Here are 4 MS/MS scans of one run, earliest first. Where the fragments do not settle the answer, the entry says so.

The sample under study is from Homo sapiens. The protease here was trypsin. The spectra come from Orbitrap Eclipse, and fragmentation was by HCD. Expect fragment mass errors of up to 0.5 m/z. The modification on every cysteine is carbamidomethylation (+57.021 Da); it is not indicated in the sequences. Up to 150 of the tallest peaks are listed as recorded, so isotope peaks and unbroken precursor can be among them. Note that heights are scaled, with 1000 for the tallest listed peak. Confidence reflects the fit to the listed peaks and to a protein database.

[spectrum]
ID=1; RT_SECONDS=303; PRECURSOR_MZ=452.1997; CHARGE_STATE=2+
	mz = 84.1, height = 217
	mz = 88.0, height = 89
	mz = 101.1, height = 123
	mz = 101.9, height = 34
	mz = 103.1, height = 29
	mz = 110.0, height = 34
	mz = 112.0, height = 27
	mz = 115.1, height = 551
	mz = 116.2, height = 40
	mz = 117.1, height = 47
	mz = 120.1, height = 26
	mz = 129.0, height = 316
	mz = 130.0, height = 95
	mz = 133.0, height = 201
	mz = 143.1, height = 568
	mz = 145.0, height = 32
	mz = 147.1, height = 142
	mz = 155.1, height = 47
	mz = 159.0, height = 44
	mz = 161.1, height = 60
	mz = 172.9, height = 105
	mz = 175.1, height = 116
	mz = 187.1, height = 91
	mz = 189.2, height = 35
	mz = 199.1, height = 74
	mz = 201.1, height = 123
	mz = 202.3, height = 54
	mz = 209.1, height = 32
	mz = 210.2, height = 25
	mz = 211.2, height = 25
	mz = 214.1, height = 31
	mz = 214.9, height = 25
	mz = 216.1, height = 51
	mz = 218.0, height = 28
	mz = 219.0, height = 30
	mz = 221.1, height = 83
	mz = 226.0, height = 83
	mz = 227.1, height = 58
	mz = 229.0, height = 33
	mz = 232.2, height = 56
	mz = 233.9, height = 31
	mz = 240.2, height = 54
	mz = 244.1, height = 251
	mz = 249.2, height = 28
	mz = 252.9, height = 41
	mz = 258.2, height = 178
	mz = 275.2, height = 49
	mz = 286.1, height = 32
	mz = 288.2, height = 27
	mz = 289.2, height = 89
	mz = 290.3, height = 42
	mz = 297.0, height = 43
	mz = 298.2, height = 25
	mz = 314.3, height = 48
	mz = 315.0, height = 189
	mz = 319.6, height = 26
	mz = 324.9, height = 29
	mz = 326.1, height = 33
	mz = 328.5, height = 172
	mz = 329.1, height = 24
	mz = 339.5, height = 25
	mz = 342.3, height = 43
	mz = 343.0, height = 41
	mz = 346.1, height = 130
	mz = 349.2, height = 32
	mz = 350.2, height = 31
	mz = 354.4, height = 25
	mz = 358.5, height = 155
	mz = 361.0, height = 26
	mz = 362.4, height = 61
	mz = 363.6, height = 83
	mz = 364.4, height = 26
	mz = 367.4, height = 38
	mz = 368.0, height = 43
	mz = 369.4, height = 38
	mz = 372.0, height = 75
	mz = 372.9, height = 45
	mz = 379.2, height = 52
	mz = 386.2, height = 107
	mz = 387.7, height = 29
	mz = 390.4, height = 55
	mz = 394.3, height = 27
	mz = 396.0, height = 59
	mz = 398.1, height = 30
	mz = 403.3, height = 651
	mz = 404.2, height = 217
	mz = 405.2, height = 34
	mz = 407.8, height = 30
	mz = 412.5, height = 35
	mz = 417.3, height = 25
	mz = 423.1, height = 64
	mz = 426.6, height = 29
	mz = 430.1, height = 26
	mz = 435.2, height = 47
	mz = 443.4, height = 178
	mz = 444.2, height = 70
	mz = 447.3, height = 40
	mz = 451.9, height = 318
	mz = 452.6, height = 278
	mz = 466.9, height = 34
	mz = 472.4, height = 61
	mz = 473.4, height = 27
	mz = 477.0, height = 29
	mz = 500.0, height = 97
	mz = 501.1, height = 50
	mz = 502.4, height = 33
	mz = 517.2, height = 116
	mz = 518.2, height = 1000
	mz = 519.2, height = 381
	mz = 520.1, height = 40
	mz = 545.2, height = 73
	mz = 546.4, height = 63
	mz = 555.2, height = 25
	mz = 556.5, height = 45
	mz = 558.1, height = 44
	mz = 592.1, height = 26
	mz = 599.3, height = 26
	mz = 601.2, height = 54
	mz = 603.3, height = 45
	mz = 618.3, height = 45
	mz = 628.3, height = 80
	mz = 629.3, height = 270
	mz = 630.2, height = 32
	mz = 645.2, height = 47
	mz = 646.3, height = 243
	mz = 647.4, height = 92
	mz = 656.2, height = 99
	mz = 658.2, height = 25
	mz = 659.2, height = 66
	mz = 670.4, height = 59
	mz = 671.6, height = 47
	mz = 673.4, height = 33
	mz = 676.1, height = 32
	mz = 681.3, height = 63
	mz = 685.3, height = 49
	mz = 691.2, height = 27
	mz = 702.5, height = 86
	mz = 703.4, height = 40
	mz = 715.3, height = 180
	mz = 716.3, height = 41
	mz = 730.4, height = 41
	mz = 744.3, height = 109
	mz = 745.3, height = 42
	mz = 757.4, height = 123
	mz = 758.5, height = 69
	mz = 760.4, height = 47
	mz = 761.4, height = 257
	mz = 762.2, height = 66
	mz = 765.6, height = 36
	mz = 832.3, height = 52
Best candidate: AADQN[+0.9840]GGGGR
ID confidence: strong
Interpreted peaks: 115.1 [a2], 143.1 [b2], 175.1 [y1], 232.2 [y2], 240.2 [b3-H2O], 258.2 [b3], 289.2 [y3], 346.1 [y4], 386.2 [b4 or y5-NH3], 403.3 [y5], 404.2 [y5+i], 443.4 [p-H2O^2], 518.2 [y6], 519.2 [y6+i], 629.3 [y7-NH3], 630.2 [y7-NH3+i], 646.3 [y7], 647.4 [y7+i], 744.3 [y8-NH3], 745.3 [y8-NH3+i], 761.4 [y8], 762.2 [y8+i]

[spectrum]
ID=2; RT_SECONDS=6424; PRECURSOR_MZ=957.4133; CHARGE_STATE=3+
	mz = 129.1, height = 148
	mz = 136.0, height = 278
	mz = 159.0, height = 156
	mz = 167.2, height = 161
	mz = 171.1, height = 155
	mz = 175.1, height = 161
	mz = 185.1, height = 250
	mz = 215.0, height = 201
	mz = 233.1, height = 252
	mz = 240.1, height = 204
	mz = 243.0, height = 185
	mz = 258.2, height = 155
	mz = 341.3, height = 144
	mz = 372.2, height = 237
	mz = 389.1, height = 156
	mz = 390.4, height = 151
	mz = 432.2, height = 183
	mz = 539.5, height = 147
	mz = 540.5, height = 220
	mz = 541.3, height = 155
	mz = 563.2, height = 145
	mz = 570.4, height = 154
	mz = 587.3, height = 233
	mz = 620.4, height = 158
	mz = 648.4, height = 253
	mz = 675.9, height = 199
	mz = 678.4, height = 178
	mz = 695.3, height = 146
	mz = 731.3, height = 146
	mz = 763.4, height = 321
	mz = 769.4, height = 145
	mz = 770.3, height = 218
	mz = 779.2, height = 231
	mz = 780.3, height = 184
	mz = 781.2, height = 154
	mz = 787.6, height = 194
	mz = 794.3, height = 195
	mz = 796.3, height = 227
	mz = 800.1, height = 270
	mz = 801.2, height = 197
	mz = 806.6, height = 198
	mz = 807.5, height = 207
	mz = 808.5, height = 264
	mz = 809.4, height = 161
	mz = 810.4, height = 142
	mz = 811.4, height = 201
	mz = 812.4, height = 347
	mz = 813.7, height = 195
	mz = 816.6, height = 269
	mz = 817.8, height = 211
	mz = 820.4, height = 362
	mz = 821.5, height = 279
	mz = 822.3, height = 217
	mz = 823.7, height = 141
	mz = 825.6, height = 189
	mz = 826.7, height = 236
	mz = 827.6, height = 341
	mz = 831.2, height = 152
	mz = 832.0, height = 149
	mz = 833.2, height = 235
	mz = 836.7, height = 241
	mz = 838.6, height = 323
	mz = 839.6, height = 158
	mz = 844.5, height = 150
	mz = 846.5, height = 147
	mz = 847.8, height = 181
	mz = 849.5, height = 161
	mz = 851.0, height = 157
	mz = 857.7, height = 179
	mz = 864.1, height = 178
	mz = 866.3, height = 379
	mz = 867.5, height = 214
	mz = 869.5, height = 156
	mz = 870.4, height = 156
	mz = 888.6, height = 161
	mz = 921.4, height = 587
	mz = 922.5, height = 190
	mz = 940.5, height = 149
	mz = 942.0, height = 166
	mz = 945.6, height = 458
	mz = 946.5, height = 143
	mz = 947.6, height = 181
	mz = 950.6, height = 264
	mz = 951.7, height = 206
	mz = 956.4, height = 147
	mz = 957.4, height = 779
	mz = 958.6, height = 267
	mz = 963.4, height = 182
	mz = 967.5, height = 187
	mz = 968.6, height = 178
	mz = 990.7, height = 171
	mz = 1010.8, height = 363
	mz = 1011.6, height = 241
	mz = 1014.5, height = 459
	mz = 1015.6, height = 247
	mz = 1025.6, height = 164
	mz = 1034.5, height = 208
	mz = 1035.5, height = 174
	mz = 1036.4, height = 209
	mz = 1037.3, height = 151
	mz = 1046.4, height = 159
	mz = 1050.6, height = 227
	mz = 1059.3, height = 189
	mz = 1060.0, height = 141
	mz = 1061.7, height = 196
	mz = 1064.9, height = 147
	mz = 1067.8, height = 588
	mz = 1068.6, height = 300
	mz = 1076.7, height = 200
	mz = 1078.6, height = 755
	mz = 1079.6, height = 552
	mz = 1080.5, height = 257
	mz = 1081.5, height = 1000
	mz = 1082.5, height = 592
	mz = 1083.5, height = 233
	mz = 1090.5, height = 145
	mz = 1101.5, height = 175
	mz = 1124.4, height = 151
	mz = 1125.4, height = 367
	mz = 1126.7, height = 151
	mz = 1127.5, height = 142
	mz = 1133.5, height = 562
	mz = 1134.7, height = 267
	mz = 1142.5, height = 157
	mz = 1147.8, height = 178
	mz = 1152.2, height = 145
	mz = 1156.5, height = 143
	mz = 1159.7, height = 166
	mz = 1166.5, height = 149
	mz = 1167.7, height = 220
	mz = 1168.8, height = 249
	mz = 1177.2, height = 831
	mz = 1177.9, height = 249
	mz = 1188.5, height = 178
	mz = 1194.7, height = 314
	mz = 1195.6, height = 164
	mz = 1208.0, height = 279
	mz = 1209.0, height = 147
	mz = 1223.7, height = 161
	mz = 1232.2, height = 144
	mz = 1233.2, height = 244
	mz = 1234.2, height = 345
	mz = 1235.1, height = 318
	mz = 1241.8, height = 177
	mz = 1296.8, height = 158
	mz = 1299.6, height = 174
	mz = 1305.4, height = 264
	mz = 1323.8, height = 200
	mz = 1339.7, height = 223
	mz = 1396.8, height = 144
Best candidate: EMEQSMNMLN[+0.9840]SNHELPDVSEFMTR
ID confidence: weak
Runners-up: EMEQSMNMLNSN[+0.9840]HELPDVSEFMTR [very weak]
Interpreted peaks (top candidate): 175.1 [y1], 233.1 [a2], 243.0 [b2-H2O], 372.2 [b3-H2O], 770.3 [y6], 838.6 [b14^2], 869.5 [y7], 945.6 [y16^2], 963.4 [b8-H2O], 1010.8 [y17^2], 1067.8 [y18^2], 1081.5 [y9], 1082.5 [y9+i], 1133.5 [y19^2], 1177.2 [y20^2], 1194.7 [y10], 1195.6 [y10+i], 1323.8 [y11]

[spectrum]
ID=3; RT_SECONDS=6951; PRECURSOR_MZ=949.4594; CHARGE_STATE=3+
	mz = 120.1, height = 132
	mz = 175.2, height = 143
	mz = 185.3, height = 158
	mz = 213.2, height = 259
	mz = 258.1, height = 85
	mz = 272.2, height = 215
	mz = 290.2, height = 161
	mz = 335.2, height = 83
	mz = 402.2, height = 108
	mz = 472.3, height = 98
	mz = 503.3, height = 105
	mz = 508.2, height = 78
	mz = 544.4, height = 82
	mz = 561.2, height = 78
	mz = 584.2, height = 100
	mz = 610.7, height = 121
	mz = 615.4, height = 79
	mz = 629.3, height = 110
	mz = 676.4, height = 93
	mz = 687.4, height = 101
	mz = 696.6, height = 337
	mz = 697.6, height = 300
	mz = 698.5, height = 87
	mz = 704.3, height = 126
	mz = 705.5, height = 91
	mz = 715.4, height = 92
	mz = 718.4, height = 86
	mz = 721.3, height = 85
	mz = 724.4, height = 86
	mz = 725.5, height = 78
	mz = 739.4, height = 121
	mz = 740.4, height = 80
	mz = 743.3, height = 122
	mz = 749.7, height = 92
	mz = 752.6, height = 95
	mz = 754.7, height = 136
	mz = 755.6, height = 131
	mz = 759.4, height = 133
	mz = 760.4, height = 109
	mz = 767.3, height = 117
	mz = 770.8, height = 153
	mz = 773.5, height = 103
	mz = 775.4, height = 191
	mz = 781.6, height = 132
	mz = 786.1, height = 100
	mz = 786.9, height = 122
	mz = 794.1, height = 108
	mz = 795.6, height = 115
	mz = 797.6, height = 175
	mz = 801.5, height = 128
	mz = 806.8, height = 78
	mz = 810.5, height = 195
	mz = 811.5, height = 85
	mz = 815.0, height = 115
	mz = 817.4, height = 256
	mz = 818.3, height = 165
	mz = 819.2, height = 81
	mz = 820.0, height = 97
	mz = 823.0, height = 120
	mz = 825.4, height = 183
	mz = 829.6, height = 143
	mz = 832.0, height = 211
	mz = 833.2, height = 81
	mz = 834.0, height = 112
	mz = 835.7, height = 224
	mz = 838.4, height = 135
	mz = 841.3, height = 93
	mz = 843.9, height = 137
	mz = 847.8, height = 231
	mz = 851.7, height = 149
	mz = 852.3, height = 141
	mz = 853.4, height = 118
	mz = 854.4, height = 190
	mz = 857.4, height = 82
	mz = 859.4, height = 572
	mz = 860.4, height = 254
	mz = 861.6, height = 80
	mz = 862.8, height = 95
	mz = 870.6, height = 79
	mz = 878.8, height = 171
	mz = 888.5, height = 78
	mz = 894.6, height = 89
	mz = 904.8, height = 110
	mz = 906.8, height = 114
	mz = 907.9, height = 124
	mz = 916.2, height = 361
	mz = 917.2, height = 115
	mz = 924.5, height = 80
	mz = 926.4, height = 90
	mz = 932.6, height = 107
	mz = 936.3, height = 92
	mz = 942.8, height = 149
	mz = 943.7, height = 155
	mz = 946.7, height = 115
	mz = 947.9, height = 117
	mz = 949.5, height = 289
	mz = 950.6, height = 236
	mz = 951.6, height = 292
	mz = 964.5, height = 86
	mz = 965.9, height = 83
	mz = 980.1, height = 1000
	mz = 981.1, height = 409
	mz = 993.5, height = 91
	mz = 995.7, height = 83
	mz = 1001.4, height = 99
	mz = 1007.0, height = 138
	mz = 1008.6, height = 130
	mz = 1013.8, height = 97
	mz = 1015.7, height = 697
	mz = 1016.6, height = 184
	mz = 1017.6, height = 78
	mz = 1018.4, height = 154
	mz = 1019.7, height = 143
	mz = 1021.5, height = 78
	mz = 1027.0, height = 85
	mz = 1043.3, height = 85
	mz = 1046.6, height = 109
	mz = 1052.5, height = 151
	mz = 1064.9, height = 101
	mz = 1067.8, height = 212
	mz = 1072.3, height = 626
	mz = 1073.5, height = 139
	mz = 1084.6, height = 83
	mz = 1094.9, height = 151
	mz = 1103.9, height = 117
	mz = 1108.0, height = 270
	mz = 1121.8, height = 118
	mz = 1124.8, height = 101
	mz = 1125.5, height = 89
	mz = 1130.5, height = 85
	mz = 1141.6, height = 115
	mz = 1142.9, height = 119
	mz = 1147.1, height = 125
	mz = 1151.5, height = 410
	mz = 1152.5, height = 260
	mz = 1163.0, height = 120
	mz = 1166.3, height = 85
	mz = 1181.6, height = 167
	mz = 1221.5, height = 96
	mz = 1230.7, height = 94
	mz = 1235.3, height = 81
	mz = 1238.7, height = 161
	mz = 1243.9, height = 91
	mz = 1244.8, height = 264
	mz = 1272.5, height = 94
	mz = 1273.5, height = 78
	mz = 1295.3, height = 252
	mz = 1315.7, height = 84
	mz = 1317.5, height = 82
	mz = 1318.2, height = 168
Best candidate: VIFWSALAGAIPLN[+0.9840]GDSEEEANRDDR
ID confidence: strong
Runners-up: VIFWSALAGAIPLNGDSEEEAN[+0.9840]RDDR [very weak]
Interpreted peaks (top candidate): 120.1 [imm F], 175.2 [y1], 213.2 [b2], 290.2 [y2], 561.2 [y4], 615.4 [b5-H2O], 696.6 [y12^2], 704.3 [b6], 817.4 [b7], 818.3 [b7+i], 857.4 [y7-H2O or b17^2], 859.4 [y15^2], 870.6 [b8-H2O], 888.5 [b8], 916.2 [y16^2], 951.6 [y17^2], 980.1 [y18^2], 1015.7 [y19^2], 1072.3 [y20^2], 1151.5 [y22^2], 1317.5 [y24^2 or y11-H2O]

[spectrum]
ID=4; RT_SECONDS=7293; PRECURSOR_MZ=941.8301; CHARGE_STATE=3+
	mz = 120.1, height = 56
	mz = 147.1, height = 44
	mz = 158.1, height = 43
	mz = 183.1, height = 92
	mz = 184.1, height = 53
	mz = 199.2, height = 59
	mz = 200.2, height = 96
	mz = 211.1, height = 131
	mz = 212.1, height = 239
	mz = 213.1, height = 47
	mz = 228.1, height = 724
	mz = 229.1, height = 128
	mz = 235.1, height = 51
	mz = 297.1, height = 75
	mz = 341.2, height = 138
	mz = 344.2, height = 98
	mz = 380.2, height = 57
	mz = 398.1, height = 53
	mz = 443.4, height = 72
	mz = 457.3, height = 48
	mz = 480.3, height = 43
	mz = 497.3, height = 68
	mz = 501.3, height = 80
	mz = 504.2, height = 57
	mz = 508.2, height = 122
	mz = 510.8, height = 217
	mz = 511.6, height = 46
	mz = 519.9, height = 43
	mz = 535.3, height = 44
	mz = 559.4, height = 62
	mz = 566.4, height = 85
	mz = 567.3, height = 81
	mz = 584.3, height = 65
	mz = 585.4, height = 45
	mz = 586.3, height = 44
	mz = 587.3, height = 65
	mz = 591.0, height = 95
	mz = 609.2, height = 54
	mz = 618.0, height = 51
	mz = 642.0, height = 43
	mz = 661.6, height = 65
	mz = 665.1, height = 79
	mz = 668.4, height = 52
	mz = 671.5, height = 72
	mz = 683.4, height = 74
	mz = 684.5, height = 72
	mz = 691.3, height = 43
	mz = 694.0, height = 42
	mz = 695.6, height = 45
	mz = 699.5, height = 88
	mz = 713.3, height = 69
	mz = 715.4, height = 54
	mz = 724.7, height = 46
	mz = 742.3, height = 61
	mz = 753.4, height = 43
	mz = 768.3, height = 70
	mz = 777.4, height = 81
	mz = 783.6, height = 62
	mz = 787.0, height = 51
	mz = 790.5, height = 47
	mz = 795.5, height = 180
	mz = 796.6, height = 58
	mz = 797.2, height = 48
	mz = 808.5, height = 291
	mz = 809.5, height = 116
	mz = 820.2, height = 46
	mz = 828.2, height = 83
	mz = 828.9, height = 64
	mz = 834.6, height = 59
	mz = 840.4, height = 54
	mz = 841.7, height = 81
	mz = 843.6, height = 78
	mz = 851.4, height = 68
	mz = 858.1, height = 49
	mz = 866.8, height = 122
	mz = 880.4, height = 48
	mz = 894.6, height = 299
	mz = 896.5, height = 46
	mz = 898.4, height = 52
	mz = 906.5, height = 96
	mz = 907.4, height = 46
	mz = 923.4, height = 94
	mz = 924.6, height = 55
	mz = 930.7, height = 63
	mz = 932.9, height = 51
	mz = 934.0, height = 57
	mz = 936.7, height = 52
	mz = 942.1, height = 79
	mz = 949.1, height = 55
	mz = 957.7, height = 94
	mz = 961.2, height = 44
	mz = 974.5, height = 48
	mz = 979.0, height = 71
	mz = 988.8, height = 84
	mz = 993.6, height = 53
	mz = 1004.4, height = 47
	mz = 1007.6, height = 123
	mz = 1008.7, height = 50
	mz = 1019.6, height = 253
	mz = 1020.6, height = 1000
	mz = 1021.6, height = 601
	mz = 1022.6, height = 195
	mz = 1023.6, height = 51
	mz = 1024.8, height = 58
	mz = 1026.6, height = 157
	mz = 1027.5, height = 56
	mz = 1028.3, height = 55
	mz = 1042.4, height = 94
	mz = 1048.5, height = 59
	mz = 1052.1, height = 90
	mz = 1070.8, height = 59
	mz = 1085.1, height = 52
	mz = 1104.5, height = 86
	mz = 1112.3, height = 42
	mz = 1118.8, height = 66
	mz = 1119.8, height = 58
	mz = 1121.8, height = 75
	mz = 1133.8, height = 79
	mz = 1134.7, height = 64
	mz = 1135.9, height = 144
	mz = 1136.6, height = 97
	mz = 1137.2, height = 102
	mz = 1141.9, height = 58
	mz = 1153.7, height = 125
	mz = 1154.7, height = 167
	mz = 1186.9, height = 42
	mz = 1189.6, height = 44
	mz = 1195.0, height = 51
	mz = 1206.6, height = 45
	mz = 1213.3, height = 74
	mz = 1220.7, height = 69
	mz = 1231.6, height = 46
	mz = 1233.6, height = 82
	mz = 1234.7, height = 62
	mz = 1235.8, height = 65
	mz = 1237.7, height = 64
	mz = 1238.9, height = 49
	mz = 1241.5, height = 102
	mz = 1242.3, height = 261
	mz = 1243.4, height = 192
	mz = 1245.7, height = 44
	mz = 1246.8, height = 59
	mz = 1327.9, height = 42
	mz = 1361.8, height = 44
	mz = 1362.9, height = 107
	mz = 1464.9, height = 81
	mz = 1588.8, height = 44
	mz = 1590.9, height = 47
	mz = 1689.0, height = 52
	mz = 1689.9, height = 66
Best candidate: LNIPNPAQTSVVVEDLLPN[+0.9840]HSYVFR
ID confidence: very strong
Interpreted peaks: 120.1 [imm F], 200.2 [a2], 211.1 [b2-NH3 or y3^2], 228.1 [b2], 341.2 [b3], 510.8 [y8^2], 566.4 [y4-H2O], 584.3 [y4], 671.5 [y5], 795.5 [y13^2], 808.5 [y6], 809.5 [y6+i], 894.6 [y15^2], 906.5 [y7-NH3], 907.4 [y7-NH3+i], 923.4 [y7], 988.8 [y17^2], 1019.6 [b10-NH3], 1020.6 [y8], 1021.6 [y8+i], 1136.6 [y20^2], 1242.3 [y22^2], 1246.8 [y10], 1361.8 [y11], 1689.0 [y14], 1689.9 [y14+i]